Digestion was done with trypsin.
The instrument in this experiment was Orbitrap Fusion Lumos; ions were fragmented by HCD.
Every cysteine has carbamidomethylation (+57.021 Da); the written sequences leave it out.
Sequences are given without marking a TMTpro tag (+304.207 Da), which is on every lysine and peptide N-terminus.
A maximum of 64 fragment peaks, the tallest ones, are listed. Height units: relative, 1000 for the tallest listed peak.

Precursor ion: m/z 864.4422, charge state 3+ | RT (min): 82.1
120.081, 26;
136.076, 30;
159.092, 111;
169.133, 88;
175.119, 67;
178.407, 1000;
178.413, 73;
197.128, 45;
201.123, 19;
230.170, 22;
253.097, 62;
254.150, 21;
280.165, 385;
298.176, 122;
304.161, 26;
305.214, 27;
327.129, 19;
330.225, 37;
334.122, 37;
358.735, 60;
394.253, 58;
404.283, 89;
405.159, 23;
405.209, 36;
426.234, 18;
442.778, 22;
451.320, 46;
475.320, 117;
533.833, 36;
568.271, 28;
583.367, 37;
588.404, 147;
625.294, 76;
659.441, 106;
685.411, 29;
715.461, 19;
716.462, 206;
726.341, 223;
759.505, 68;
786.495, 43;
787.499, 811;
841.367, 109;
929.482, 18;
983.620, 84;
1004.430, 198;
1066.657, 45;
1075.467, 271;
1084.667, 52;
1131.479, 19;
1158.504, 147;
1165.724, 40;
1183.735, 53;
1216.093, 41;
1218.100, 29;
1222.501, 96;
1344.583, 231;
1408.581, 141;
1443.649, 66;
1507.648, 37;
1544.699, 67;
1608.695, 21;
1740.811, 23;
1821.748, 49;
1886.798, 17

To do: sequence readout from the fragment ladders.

At charge 3+, a precursor m/z of 864.4422 gives a neutral mass of 2590.305 Da.

The y series is read from the C-terminus and starts from water plus a proton (19.018):
y1 175.119: +156.101 = R
y2 304.161: +129.042 = E
y3 405.209: +101.048 = T
y4 568.271: +163.062 = Y
y5 625.294: +57.023 = G
y6 726.341: +101.047 = T
y7 841.367: +115.026 = D
y8 1004.430: +163.063 = Y
y9 1075.467: +71.037 = A
y10 1222.501: +147.034 = M(+15.99)
y11 1408.581: +186.080 = W
y12 1507.648: +99.067 = V
y13 1608.695: +101.047 = T
Between the last y ion and the whole peptide (MH+): 982.62 = a gap (residues unknown)

b ladder, read from the N-terminal end, beginning with a proton (1.007):
b1 404.283: +403.276 = V with the terminal +304.21
b2 475.320: +71.037 = A
b3 588.404: +113.084 = L/I
b4 659.441: +71.037 = A
b5 716.462: +57.021 = G
b6 787.499: +71.037 = A
b8 983.620: +196.121 = a gap that may be P + V (this step gives no order)
b9 1084.667: +101.047 = T
b10 1183.735: +99.068 = V

Together the steps give VALAGA<196.121>TVWM[+15.9949]AYDTGYTER, with each open stretch written as its mass. I and L are not distinguished.

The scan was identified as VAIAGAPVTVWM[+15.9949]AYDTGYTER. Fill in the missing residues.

PV accounts for the 196.121 gap (calc. 196.121).
Peptide mass: 2590.306 Da (calculated).

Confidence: 0.99
Peaks accounted for:
m/z 136.076: imm. Y
m/z 159.092: imm. W
m/z 169.133: internal PV-CO
m/z 175.119: y(1)
m/z 197.128: internal PV
m/z 201.123: internal VT
m/z 280.165: internal PVT-H2O
m/z 298.176: internal PVT
m/z 304.161: y(2)
m/z 305.214: tag ion
m/z 334.122: internal WM[+15.9949]
m/z 404.283: b(1)
m/z 405.159: internal WM[+15.9949]A
m/z 405.209: y(3)
m/z 475.320: b(2)
m/z 568.271: y(4)
m/z 588.404: b(3)
m/z 625.294: y(5)
m/z 659.441: b(4)
m/z 716.462: b(5)
m/z 726.341: y(6)
m/z 759.505: a(6)
m/z 787.499: b(6)
m/z 841.367: y(7)
m/z 983.620: b(8)
m/z 1004.430: y(8)
m/z 1066.657: b(9)-H2O
m/z 1075.467: y(9)
m/z 1084.667: b(9)
m/z 1158.504: y(10)-CH4SO
m/z 1165.724: b(10)-H2O
m/z 1183.735: b(10)
m/z 1222.501: y(10)
m/z 1344.583: y(11)-CH4SO
m/z 1408.581: y(11)
m/z 1443.649: y(12)-CH4SO
m/z 1507.648: y(12)
m/z 1544.699: y(13)-CH4SO
m/z 1608.695: y(13)
m/z 1740.811: y(15)-CH4SO